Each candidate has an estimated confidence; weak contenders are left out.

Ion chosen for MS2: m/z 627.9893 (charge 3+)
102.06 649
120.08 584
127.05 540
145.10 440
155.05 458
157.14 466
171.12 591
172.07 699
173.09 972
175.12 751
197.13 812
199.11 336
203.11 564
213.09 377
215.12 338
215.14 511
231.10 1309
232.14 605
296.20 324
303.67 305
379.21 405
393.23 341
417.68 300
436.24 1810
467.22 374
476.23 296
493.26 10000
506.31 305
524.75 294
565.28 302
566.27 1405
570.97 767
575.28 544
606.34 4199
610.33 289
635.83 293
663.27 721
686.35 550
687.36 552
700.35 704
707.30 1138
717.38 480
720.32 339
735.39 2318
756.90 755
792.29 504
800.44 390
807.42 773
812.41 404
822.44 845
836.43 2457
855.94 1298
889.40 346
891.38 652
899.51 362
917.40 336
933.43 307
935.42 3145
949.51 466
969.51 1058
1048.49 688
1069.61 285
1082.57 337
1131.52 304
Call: GNPTLEAEVITELGGFGR + a sodium ion in place of a proton (+21.982 Da) (site open) 90%
What each peak is:
ion	m/z
Imm-E	102.06
Imm-F	120.08
b2-NH3	155.05
int. LG	171.12
b2	172.07
y1	175.12
int. TL-H2O	197.13
int. PT	199.11
int. TE-CO	203.11
int. TE-H2O	213.09
y2-NH3	215.12
int. TL	215.14
int. TE	231.10
y2	232.14
y6²⁺	303.67
y3	379.21
y4	436.24
y5-NH3	476.23
y5	493.26
y16³⁺	570.97
y6	606.34
y12²⁺	635.83
y13²⁺	700.35
y7-H2O	717.38
y7	735.39
y14²⁺	756.90
y15²⁺	807.42
y8	836.43
y16²⁺	855.94
y9	949.51

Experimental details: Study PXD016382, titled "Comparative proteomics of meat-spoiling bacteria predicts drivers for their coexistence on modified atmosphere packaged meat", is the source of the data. Conditions of this sample: material: bacterial cells; medium: meat simulation medium; time: exponential growth phase. Peptides were generated by digestion with trypsin. How were the spectra acquired? On Q Exactive HF-X, using HCD.